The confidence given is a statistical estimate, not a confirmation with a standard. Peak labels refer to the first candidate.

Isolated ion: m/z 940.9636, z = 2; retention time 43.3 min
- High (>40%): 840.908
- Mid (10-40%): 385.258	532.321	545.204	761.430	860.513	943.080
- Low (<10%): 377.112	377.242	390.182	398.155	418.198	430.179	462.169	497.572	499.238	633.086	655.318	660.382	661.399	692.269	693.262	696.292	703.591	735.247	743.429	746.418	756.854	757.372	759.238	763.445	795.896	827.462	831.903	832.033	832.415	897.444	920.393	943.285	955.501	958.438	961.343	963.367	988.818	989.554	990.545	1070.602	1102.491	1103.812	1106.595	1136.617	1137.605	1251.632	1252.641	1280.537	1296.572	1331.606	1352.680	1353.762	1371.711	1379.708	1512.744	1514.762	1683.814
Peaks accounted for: 385.258 [y3]; 532.321 [y4]; 660.382 [y5]; 761.430 [y6]; 860.513 [y7]; 989.554 [y8]; 1136.617 [y9]; 1251.632 [y10]; 1352.680 [y11]; 1512.744 [y12]; 756.854 [y12++]; 840.908 [y14++]; 897.444 [y15++]; 743.429 [y6-H2O]; 831.903 [y14-H2O++]; 1102.491 [b10-H2O]; 1331.606 [b12-H2O]; 377.112 [int(C[Carbamidomethyl]TD)]; 545.204 [int(PAC[Carbamidomethyl]TD)]; 692.269 [int(PAC[Carbamidomethyl]TDF)]; 1252.641 [y10 iso1]
Best candidate: SIPAC[Carbamidomethyl]TDFEVTQFPLR (prob. 99%)
Modified residues: carbamidomethylation on C5 | Chemical formula: C84H129N21O26S | Calculated monoisotopic mass: 1879.9138 Da | Bonds covered: 12 of 15 | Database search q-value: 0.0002

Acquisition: The origin of the sample is Ovis aries. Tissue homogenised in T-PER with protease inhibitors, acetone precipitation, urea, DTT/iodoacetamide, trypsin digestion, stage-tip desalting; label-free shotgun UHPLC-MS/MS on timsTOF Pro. Enzymatic digestion was performed using trypsin. Source instrument: timsTOF Pro.